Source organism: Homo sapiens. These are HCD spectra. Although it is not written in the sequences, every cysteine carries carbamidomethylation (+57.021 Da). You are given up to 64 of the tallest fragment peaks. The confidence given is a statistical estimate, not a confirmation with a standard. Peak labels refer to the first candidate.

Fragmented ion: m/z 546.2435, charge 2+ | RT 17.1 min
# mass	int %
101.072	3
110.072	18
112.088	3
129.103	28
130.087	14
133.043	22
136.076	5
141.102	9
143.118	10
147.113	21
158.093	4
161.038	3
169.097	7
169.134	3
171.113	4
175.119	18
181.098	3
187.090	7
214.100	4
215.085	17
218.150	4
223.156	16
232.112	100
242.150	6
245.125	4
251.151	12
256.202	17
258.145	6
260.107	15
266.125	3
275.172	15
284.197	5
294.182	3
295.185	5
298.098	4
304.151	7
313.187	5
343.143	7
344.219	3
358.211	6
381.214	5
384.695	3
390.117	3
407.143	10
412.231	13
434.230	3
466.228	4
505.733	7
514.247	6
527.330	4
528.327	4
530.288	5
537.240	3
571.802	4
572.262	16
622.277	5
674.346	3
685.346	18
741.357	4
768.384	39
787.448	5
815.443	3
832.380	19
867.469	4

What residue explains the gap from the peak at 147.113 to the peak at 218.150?
Gap 71.037: alanine (A), residue mass 71.037.

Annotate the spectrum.
  147.113 y1 +K
  218.150 y2 +A
  275.172 y3 +G
  412.231 y4 +H
  572.262 y5 +C
  685.346 y6 +L
  832.380 y7 +M[Oxidation]
  466.228 y8++ +V
  260.107 b2 +CV
  407.143 b3 +M[Oxidation]
  129.103 y1-H2O
  130.087 y1-NH3
  258.145 y3-NH3
  768.384 y7-CH4SO
  434.230 y8-CH4SO++
  343.143 b3-CH4SO
  133.043 a1
  232.112 a2
  514.247 parent-CH4SO++
  537.240 parent-H2O++
  266.125 internal-HGA
  298.098 internal-CH
  110.072 Imm-H

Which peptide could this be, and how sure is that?
1. CVM[Oxidation]LCHGAK [99%]

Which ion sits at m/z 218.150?
m/z 218.150 represents y2, namely the last 2 residues (AK), charge 1+.

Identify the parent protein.
Long-chain-fatty-acid--CoA ligase 1 (ACSL1, P33121), residues 332 to 340.

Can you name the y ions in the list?
y1, y2, y3, y4, y5, y6, y7 and y8.